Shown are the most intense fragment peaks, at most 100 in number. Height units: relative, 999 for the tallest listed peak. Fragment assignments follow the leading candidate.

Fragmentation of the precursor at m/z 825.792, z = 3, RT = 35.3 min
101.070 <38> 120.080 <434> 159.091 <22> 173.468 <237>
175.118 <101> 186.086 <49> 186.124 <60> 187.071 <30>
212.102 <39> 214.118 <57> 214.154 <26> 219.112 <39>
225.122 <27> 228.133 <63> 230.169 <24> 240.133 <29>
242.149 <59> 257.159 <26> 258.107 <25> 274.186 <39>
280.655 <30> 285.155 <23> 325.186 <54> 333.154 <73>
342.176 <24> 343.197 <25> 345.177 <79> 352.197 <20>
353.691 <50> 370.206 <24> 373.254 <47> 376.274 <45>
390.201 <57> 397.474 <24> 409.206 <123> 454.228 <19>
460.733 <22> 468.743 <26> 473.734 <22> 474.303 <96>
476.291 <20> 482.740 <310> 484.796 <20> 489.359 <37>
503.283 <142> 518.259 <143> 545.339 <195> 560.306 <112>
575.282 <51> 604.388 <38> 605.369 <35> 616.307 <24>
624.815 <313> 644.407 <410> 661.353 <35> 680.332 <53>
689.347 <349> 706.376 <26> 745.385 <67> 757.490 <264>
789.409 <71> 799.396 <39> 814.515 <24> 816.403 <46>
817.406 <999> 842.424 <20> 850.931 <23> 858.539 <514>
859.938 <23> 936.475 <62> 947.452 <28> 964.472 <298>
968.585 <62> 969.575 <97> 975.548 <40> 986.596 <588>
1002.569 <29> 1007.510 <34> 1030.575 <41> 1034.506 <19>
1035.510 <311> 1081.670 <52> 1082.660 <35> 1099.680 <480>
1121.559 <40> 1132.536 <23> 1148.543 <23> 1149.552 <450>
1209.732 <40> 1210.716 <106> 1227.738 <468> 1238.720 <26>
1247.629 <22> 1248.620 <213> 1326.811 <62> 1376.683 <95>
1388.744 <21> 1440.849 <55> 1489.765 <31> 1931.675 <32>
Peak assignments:
175.118 → y1+ +R
274.186 → y2+ +V
373.254 → y3+ +V
474.303 → y4+ +T
545.339 → y5+ +A
644.407 → y6+ +V
757.490 → y7+ +I
858.539 → y8+ +T
986.596 → y9+ +Q
1099.680 → y10+ +L
1227.738 → y11+ +Q
1326.811 → y12+ +V
1440.849 → y13+ +N
390.201 → b1+ +[+229.1629]-C[+57.0215]
503.283 → b2+ +I
560.306 → b3+ +G
689.347 → b4+ +E
817.406 → b5+ +Q
964.472 → b6+ +F
1035.510 → b7+ +A
1149.552 → b8+ +N
1248.620 → b9+ +V
1376.683 → b10+ +Q
1489.765 → b11+ +L
257.159 → y2-NH3+
968.585 → y9-H2O+
969.575 → y9-NH3+
484.796 → y9-H2O++
1081.670 → y10-H2O+
1082.660 → y10-NH3+
1209.732 → y11-H2O+
1210.716 → y11-NH3+
605.369 → y11-H2O++
799.396 → b5-H2O+
947.452 → b6-NH3+
1132.536 → b8-NH3+
661.353 → a4+
789.409 → a5+
936.475 → a6+
1007.510 → a7+
1121.559 → a8+
186.086 → internal AN
186.124 → internal NV-CO
187.071 → internal GE
214.118 → internal NV
214.154 → internal QL-CO
219.112 → internal FA
228.133 → internal VQ
242.149 → internal QL
258.107 → internal EQ
285.155 → internal ANV
325.186 → internal LQT-H2O
333.154 → internal FAN
342.176 → internal NVQ
343.197 → internal LQT
370.206 → internal QLQ
101.070 → immonium Q
120.080 → immonium F
230.169 → cleaved tag
Putative peptide: [+229.1629]-C[+57.0215]IGEQFANVQLQTIVATVVR
Certainty: confident, 99%
PTMs: a TMT 6/10/11-plex tag on the N-terminus and carbamidomethylation on C1
Calculated monoisotopic mass: 2474.3518 Da
Intensity explained: 78%
Bonds covered: 19 of 19
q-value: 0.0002
From protein: Uncharacterized protein (CTHT_0058120, G0SCR1)
Location: 536-555

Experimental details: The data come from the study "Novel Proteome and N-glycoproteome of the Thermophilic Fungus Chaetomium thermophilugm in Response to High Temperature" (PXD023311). The sample derives from Thermochaetoides thermophila. Sample details: strain: CGMCC 3.17990; material: mycelium; medium: CCM medium; time: 3 days growth; temperature: 30, 50 and 55 °C mixed in one TMT set; fraction: 10. The digest was prepared with trypsin. MS2 spectra: HCD, acquired on Q Exactive Plus.